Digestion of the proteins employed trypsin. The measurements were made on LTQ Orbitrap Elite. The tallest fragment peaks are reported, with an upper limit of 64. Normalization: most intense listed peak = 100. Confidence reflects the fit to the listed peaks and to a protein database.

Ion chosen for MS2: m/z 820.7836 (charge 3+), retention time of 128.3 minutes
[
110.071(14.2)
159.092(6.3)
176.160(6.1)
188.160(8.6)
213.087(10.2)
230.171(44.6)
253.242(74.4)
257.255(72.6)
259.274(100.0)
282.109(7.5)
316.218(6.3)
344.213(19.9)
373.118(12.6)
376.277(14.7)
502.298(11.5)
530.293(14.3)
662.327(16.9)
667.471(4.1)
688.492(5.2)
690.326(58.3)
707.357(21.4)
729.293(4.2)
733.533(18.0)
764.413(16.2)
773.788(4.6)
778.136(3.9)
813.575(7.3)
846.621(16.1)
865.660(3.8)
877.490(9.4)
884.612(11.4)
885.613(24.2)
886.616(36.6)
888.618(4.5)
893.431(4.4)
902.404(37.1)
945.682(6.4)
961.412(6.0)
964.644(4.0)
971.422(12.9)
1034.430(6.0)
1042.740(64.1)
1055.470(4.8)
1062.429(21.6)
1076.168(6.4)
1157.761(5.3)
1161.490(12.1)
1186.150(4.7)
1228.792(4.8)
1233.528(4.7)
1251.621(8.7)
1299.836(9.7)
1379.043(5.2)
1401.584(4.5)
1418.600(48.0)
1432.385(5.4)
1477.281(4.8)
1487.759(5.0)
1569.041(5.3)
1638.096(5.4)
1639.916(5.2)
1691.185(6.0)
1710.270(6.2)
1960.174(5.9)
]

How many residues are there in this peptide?
Residues: 15.

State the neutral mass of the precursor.
It is 2459.329 Da, since (m/z − 1.00728) × 3 gives that value.

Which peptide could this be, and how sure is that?
#1 (tmt)-NWC(cam)PDC(cam)VAADPVIK(tmt)K(tmt), 0.99

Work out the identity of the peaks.
immonium W = 159.092 | cleaved tag = 230.171 | a1 = 316.218 | b1 = 344.213 | int C(cam)PD = 373.118 | y1 = 376.277 | a2 = 502.298 | b2 = 530.293 | a3 = 662.327 | int PVIK(tmt) = 667.471 | b3 = 690.326 | y2 = 733.533 | y3 = 846.621 | y12-NH3++ = 877.490 | b5 = 902.404 | y4 = 945.682 | a6 = 1034.430 | y5 = 1042.740 | b6 = 1062.429 | y6 = 1157.761 | b7 = 1161.490 | y7 = 1228.792 | y8 = 1299.836 | b10-NH3 = 1401.584 | b10 = 1418.600

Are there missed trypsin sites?
1, namely after K14.

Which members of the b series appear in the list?
b1, b2, b3, b5, b6, b7 and b10.

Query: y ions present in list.
y1, y2, y3, y4, y5, y6, y7 and y8.